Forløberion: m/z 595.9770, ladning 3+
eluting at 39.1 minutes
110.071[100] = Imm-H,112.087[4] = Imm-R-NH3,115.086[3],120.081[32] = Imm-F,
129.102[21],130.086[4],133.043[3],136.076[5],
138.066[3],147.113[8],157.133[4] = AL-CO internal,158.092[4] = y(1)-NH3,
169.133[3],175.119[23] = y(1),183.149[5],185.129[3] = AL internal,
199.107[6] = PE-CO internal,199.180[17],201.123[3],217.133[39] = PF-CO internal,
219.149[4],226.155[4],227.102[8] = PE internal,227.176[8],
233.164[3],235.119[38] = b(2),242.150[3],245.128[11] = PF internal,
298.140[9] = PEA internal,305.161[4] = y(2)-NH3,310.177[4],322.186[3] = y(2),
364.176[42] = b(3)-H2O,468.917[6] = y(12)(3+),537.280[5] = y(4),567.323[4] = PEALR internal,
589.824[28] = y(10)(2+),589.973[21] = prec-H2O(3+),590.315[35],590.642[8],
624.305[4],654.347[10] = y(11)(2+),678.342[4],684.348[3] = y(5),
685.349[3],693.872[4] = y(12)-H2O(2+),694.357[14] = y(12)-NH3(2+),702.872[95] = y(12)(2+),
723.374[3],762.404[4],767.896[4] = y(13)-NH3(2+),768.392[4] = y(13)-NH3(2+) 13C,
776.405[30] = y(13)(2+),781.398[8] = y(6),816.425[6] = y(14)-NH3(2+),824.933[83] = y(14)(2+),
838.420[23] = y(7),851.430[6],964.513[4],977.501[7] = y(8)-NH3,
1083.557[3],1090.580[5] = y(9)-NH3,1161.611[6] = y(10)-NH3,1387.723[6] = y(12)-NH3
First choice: HPFPEALRGPFSQFR (confident)
Modified residues: none
Elemental formula: C84H120N24O20
Intensity explained: 80%
Measured neutral mass: 1784.909 Da
Order not shown by the fragments: A6-R8, S12-Q13

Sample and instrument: The sample: run type: standard. Method used for fragmentation: HCD. Material: synthetic peptides.